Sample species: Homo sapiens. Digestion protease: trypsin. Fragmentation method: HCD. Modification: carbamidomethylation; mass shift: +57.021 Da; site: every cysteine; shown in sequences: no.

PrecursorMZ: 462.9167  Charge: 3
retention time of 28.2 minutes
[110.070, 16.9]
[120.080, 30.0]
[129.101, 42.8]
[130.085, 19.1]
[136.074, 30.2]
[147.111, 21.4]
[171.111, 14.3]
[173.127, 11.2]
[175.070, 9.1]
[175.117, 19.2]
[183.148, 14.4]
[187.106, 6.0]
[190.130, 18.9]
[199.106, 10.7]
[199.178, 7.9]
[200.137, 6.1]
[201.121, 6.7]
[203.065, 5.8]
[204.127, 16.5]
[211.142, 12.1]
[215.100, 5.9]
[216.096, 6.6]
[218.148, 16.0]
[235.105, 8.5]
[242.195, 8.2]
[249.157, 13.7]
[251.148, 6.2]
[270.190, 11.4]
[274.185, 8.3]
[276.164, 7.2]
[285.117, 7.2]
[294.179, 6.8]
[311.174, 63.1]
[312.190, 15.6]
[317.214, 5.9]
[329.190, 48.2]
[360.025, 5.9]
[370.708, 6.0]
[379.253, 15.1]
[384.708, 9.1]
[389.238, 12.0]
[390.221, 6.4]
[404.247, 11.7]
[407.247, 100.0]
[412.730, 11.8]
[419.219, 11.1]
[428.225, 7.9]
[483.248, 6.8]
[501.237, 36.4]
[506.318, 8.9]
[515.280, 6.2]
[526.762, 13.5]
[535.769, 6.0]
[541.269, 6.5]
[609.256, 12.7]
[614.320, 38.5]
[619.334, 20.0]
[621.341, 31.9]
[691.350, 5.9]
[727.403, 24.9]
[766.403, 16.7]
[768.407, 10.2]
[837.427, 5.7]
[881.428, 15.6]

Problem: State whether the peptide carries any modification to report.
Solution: No, nothing to report.

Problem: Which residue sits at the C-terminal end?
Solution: Lysine (K)

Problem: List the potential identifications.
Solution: RIHVDFSQSVAK, 0.99

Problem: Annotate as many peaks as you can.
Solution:
110.070: imm(H)
120.080: imm(F)
129.101: y1-H2O
130.085: y1-NH3
147.111: y1
171.111: internal VA
187.106: internal SV
200.137: y2-H2O
201.121: y2-NH3
204.127: b3^2
215.100: internal VD
216.096: internal SQ
218.148: y2
235.105: internal FS
242.195: a2
251.148: internal IH
270.190: b2
311.174: b5^2
317.214: y3
379.253: a3
384.708: b6^2
389.238: b3-H2O
390.221: b3-NH3
404.247: y4
407.247: b3
419.219: b7-H2O^2
428.225: b7^2
483.248: b8-H2O^2
506.318: b4
515.280: y5-NH3
526.762: b9-H2O^2
535.769: b9^2
619.334: y6
621.341: b5
766.403: y7
768.407: b6
837.427: b7-H2O
881.428: y8

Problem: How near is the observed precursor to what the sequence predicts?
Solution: theoretical_mz=462.9211; error=-9.6 ppm.